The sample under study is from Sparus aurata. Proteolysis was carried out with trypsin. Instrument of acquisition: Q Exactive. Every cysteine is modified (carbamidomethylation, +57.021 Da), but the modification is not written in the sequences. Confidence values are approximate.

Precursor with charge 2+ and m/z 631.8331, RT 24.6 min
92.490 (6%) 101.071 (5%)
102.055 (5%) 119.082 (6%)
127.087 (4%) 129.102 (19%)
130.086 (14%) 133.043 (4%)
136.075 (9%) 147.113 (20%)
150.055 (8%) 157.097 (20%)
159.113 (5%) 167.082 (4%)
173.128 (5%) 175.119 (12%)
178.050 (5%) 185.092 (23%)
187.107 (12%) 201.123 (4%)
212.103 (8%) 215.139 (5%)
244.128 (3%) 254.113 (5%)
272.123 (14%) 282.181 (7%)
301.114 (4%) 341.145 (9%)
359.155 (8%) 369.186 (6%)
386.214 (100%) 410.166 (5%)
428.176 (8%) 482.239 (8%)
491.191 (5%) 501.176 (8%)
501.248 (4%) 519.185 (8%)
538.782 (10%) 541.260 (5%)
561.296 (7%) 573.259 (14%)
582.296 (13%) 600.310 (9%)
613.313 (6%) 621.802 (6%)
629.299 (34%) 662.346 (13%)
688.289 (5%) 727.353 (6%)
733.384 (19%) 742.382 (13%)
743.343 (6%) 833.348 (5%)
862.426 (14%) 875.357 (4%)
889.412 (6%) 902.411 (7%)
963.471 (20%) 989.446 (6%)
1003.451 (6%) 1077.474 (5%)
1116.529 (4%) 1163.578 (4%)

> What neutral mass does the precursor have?
Mass (neutral) 1261.652 Da, computed as (m/z − 1.00728) × 2.

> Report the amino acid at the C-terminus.
Residue: lysine (K).

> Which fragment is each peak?
y1 (147.113); y4 (561.296); y5 (662.346); y6 (733.384); y7 (862.426); y8 (963.471); y8 2+ (482.239); y9 2+ (538.782); y10 (1163.578); y10 2+ (582.296); b2 (187.107); y1-H2O (129.102); y1-NH3 (130.086); b3-H2O (282.181); a2 (159.113); imm(E) (102.055)

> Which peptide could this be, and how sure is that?
VSLTEATEREK [confident, 99%]

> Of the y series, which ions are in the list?
y1, y4, y5, y6, y7, y8, y9 and y10.

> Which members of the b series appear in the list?
b2.

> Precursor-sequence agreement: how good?
A theoretical m/z of 631.8330 puts the error at +0.2 ppm.